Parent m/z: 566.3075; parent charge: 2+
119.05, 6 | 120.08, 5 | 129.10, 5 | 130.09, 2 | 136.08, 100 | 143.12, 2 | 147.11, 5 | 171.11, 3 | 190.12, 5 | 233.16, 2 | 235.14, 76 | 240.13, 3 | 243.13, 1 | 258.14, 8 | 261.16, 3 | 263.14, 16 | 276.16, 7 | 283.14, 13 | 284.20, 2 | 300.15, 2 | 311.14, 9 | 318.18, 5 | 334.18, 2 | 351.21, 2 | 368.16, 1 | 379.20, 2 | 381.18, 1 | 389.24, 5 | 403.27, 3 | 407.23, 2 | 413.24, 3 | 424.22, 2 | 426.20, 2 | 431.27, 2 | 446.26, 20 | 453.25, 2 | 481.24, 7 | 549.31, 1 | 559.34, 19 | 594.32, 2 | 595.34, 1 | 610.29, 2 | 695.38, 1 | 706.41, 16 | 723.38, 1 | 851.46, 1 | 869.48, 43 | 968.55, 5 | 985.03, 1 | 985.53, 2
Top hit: YVYFLGLEK
Match probability: 99%
Monoisotopic mass: 1130.6012 Da
Intensity explained: 91%
Bonds covered: 8 of 8
Measured neutral mass: 1130.600 Da
Marked peaks:
120.08: F immonium
129.10: y1-18
130.09: y1-17
136.08: Y immonium
143.12: int. LG-28
147.11: y1
171.11: int. LG
233.16: int. FL-28
235.14: a2
243.13: int. LE
258.14: y2-18
261.16: int. FL
263.14: b2
276.16: y2
283.14: int. YF-28
284.20: int. LGL
300.15: int. GLE
311.14: int. YF
318.18: int. FLG
389.24: y3
413.24: int. LGLE
424.22: int. YFL
426.20: b3
431.27: int. FLGL
446.26: y4
481.24: int. YFLG
559.34: y5
706.41: y6
851.46: y7-18
869.48: y7
968.55: y8

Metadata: The analysed material came from Homo sapiens. Which fragmentation method? HCD.